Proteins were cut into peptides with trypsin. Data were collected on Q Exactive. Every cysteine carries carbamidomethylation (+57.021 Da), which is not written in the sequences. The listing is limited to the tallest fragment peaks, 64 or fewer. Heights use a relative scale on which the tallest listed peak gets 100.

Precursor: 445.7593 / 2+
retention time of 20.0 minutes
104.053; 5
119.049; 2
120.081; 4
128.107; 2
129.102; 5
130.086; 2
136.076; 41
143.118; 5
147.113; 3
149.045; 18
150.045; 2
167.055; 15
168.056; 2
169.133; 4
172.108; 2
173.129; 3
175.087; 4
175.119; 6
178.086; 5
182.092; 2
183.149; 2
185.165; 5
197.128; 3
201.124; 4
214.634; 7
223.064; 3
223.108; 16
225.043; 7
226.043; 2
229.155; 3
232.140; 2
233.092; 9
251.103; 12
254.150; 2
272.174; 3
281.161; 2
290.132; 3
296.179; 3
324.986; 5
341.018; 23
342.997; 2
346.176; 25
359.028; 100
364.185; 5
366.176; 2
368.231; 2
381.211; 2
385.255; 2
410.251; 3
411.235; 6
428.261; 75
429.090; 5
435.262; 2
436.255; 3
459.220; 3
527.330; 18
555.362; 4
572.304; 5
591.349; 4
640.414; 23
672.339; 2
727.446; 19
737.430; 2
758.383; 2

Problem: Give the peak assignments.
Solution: 175.119 -> y1 | 232.140 -> y2 | 428.261 -> y4 | 214.634 -> y4^2 | 527.330 -> y5 | 640.414 -> y6 | 727.446 -> y7 | 251.103 -> b2 | 364.185 -> b3 | 410.251 -> y4-18 | 411.235 -> y4-17 | 233.092 -> b2-18 | 346.176 -> b3-18 | 223.108 -> a2 | 169.133 -> internal VP-28 | 173.129 -> internal SL-28 | 197.128 -> internal VP | 201.124 -> internal SL | 254.150 -> internal PVG | 136.076 -> Imm-Y

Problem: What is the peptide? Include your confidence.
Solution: YSLVPVGR
Conf.: near certain, 99%
Lower-ranked matches: none

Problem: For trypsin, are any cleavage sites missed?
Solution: Count: 0.

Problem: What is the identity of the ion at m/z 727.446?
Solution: m/z 727.446 is due to y7, that is, the last 7 residues (SLVPVGR), charge 1+.

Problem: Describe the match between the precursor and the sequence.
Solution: Theory gives m/z 445.7584; the error is then +2.1 ppm.

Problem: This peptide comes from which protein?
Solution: Nectin-2 (Nectin2, P32507), residues 214 to 221.